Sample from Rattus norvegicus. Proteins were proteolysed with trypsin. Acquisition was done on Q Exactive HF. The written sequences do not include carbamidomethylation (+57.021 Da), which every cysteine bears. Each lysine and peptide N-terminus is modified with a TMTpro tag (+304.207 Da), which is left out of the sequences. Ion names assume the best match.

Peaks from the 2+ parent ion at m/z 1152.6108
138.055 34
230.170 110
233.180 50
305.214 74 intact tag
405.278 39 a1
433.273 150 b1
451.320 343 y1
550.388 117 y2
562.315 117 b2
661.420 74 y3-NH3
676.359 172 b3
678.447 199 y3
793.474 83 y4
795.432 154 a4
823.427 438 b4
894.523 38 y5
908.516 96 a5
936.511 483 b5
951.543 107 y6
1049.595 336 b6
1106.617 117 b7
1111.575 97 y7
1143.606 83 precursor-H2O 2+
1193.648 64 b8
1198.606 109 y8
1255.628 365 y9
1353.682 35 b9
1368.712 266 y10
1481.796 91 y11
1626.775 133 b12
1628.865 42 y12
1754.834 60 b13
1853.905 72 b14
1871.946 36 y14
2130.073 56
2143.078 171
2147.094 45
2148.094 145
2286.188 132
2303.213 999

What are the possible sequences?
* QENFILGSCGTDQVK (0.99)

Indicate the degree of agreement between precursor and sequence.
With a calculated m/z of 1152.6111, the error comes to -0.3 ppm.

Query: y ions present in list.
y1, y2, y3, y4, y5, y6, y7, y8, y9, y10, y11, y12 and y14.